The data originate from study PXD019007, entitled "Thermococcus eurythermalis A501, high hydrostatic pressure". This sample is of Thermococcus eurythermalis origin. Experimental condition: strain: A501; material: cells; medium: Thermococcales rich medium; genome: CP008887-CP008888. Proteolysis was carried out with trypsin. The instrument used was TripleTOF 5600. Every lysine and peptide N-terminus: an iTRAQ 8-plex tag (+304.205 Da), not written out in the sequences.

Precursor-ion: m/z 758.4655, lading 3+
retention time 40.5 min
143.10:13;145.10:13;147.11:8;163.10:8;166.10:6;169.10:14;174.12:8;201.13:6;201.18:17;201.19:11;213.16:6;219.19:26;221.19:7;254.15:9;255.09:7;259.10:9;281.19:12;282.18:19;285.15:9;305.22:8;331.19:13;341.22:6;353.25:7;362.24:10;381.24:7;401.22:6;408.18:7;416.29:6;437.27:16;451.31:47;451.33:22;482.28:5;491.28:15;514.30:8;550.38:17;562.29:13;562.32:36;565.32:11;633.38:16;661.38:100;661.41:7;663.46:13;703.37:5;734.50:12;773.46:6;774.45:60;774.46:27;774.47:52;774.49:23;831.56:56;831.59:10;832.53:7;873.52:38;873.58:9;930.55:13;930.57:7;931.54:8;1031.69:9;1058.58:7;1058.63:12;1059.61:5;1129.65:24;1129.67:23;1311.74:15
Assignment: GEAVIVGQAISLPALVK
Estimated probability: 0.99
Modifications: only the fixed ones
Monoisotopic mass: 2272.3980 Da
Mass error: -10.2 ppm
Intensity explained: 40%
Bond coverage: 14 of 16
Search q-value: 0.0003
Neutral mass: 2272.375 Da
Fragment assignments: {"internal-VGQ": 285.15, "b1": 362.24, "y5++": 416.29, "b2": 491.28, "y2": 550.38, "b3": 562.32, "b4": 661.38, "y3": 663.46, "y4": 734.50, "b5": 774.46, "y5": 831.56, "b6": 873.52, "b7": 930.55, "y7": 1031.69, "b8": 1058.63, "b9": 1129.65, "b11-H2O": 1311.74}